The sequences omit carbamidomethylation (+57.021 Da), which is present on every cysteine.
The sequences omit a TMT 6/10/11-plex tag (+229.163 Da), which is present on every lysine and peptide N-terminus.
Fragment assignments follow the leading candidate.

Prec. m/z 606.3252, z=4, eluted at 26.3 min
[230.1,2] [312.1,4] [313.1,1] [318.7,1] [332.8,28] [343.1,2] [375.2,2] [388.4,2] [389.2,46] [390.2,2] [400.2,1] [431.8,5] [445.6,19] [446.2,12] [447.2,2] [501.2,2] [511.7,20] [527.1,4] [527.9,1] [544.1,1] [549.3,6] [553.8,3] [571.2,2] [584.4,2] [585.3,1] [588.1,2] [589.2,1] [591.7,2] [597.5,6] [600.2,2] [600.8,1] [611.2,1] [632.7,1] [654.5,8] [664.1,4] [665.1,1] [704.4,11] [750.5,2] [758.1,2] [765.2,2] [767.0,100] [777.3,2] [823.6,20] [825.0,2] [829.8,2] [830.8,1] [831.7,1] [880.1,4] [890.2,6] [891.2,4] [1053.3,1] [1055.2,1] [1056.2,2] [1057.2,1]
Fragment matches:
312.1	y_2 +HR
654.5	y_11^2
767.0	y_13^2 +PQ
511.7	y_13^3
823.6	y_14^2 +I
527.1	b_3 +APE
664.1	b_4 +H
332.8	b_4^2
777.3	b_5 +I
389.2	b_5^2
445.6	b_6^2 +I
704.4	b_17^3
665.1	b_4 iso1
Ranked matches:
#1 APEHIIPQPTQTDRAPEHR: 99%
PTMs: only the fixed ones
Formula: C102[13C]4H169N32[15N]O32
Monoisotopic mass: 2421.2716 Da
Intensity explained: 73%
Cleavages seen: 6 of 18
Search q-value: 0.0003
Protein match: Microtubule-associated protein 1A (Map1a, Q9QYR6)
Protein's organism: Mus musculus
Measured neutral mass: 2421.272 Da
Residues the ladder does not order: A1-E3, P7-Q8, P9-E17, H18-R19

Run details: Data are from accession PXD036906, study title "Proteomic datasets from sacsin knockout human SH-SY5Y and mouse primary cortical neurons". The sample comes from Mus musculus. For digestion, trypsin was used. Fragmentation mode: CID. Low-resolution MS/MS; allow 0.5 m/z on fragment masses.